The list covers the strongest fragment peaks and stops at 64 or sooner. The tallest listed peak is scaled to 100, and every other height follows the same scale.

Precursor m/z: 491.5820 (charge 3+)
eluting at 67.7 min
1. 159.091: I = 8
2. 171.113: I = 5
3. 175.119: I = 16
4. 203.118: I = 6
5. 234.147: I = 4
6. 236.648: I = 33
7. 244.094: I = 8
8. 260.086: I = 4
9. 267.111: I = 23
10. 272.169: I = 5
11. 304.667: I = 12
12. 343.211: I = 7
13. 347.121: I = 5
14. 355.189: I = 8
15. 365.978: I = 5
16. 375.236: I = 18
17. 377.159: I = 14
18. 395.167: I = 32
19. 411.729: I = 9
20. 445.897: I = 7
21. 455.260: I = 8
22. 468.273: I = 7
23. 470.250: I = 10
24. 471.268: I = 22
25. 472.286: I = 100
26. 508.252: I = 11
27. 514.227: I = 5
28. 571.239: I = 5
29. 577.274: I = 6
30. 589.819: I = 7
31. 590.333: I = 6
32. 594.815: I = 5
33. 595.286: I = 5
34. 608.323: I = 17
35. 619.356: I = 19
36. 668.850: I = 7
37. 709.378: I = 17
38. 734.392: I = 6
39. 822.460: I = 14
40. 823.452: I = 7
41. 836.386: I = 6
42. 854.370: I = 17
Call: M[Oxidation]FNELLTHQAPR 99%
Mass error: -0.0 ppm | Intensity explained: 32% | Bond coverage: 9 of 11 | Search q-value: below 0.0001 | Protein: Hematopoietic prostaglandin D synthase (Hpgds, Q9JHF7) | Protein positions: 115-126 | Protein's organism: Mus musculus | Observed mass: 1471.724 Da | Order not fixed by the main ion series: M1-F2, N3-E4
Annotation:
| m/z | ion |
|---|---|
| 175.119 | y1 |
| 272.169 | y2 |
| 343.211 | y3 |
| 471.268 | y4 |
| 608.323 | y5 |
| 304.667 | y5^2 |
| 709.378 | y6 |
| 355.189 | y6^2 |
| 822.460 | y7 |
| 411.729 | y7^2 |
| 468.273 | y8^2 |
| 589.819 | y10^2 |
| 267.111 | a2 |
| 470.250 | precursor-CH4SO^3 |
Likely co-fragmented peptide: EHQISSGDFPSLR, charge 3, m/z 491.58; its peaks: y3 375.236, b3 395.167, y4 472.286, b4 508.252, b5 595.286, y5 619.356, b8 854.370

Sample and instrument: The sample was obtained from Mus musculus. The sample was digested using trypsin. Spectra were acquired by HCD fragmentation; the instrument was Orbitrap Exploris 480.